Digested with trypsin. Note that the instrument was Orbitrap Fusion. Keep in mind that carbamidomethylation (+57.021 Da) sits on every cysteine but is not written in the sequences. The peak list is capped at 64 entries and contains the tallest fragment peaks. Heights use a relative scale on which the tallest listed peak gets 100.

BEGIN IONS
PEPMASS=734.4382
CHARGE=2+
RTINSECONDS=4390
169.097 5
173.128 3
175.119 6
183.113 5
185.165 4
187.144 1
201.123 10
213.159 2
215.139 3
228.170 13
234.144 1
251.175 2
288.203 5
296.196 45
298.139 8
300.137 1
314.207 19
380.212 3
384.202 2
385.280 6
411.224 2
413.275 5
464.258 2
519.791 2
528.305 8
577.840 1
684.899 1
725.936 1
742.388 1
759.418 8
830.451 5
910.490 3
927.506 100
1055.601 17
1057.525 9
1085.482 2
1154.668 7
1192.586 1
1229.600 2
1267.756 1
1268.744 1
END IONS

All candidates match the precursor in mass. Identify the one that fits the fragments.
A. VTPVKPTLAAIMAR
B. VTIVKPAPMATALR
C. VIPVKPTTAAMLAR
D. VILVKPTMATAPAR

Candidate B, VTIVKPAPMATALR. Series b and y, matched ions: 4 for A, 16 for B, 3 for C and 3 for D.

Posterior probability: 0.99
Ions assigned: 169.097 = int PA, 173.128 = a2, 175.119 = y1, 183.113 = b2-18, 185.165 = int IV-28, 187.144 = int TI-28, 201.123 = b2, 213.159 = int IV, 215.139 = int TI, 228.170 = int VK, 288.203 = y2, 296.196 = b3-18, 300.137 = int APM, 314.207 = b3, 380.212 = y7^2+, 385.280 = a4, 413.275 = b4, 464.258 = y9^2+, 519.791 = y10-17^2+, 528.305 = y10^2+, 577.840 = y11^2+, 684.899 = y13^2+, 742.388 = y7-17, 759.418 = y7, 830.451 = y8, 927.506 = y9, 1055.601 = y10, 1154.668 = y11, 1267.756 = y12